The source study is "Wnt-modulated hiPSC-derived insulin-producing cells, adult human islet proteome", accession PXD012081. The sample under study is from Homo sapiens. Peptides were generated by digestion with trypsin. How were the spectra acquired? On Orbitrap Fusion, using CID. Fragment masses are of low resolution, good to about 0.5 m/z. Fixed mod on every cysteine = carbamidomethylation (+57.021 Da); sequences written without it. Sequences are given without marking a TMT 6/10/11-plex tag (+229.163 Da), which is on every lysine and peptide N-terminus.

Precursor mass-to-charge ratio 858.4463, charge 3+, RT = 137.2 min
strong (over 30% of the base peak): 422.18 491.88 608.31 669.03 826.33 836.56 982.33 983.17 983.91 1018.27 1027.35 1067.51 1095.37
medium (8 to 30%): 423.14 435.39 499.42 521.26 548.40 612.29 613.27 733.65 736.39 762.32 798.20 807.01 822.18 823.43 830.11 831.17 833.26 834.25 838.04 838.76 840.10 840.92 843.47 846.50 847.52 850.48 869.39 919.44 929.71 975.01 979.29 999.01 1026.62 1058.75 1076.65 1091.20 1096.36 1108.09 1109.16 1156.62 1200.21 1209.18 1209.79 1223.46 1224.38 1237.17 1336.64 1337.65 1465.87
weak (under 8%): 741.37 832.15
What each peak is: 422.18 y3 | 423.14 y3+i | 491.88 b7^2 | 499.42 b3 | 521.26 y4 | 608.31 y5 | 613.27 b4 | 669.03 b10^2 | 733.65 b11^2 | 736.39 y6 | 741.37 b5 | 798.20 b12^2 | 833.26 y7-17 | 834.25 y7-17+i | 850.48 y7 | 869.39 b6 | 919.44 b14^2 | 979.29 y8 | 982.33 b7 | 983.91 b15^2 | 1018.27 b16-18^2 | 1027.35 b16^2 | 1067.51 b17-18^2 | 1076.65 b17^2 | 1095.37 b8 | 1096.36 b8+i | 1156.62 b18^2 | 1200.21 b19^2 | 1336.64 b10 | 1337.65 b10+i | 1465.87 b11
Peptide: VGLNQQLLQLEEENQSVCSR
Confidence: very high, 99%
Lower-ranked matches: none
Modified residues: only the fixed ones; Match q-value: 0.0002; From protein: Centrosome-associated protein CEP250 (CEP250, Q9BV73); Protein's organism: Homo sapiens; Observed mass: 2572.317 Da